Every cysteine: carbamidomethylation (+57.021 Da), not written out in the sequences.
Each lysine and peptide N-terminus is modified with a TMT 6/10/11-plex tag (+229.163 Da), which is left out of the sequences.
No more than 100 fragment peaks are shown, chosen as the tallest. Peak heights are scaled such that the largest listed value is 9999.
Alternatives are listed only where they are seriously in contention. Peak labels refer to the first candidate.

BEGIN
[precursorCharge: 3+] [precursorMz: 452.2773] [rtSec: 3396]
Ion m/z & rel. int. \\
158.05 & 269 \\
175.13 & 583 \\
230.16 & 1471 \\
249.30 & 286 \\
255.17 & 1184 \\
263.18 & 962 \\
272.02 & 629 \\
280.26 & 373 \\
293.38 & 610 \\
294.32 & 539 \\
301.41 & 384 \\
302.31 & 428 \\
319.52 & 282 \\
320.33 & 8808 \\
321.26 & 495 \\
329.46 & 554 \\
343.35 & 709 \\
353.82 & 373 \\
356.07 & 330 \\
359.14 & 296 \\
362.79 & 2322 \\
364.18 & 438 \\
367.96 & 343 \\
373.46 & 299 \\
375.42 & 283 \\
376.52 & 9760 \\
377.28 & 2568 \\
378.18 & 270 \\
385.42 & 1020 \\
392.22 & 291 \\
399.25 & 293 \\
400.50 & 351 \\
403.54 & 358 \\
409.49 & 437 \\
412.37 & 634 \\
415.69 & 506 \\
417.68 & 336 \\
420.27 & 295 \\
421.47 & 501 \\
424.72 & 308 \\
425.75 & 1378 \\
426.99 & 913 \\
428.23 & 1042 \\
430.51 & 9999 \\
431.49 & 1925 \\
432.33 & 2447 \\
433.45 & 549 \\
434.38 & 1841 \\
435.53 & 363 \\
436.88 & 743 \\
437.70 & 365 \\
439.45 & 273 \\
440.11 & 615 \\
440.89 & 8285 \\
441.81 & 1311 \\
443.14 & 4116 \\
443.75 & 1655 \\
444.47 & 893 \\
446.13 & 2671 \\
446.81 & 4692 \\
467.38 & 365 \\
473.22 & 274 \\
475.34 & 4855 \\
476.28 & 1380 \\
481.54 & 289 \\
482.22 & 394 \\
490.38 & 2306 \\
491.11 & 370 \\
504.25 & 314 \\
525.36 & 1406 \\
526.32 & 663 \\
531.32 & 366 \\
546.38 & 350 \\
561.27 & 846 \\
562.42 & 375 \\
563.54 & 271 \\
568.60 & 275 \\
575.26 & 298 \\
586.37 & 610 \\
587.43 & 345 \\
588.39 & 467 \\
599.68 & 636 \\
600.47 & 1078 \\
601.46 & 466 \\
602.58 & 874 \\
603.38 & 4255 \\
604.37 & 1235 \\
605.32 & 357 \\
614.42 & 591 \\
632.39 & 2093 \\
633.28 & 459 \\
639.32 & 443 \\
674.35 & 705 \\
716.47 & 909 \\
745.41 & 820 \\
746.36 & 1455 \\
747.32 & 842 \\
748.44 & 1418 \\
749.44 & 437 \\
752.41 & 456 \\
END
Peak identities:
475.34 y2
603.38 y3
716.47 y4
525.36 b3
263.18 b3^2
639.32 b4
320.33 b4^2
752.41 b5
440.89 b6^2
490.38 b7^2
376.52 y1 or b5^2
476.28 y2 M+1
526.32 b3 M+1
604.37 y3 M+1
Interpretation: TGHNLQVK
Assignment confidence: fairly confident
Mods: only the fixed ones
Calculated mass: 1353.8134 Da
Matched intensity: 37%
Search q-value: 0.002
Source protein: Deubiquitinase MYSM1 (MYSM1, Q5VVJ2)
Protein's organism: Homo sapiens
Order taken from the database: T1-H3

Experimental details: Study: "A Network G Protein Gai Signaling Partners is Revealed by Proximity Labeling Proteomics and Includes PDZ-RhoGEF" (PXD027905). Organism: Homo sapiens. Enzyme used for proteolysis: trypsin. Precursors were fragmented using CID; instrument: Orbitrap Fusion. Fragment m/z values are accurate only to about 0.5.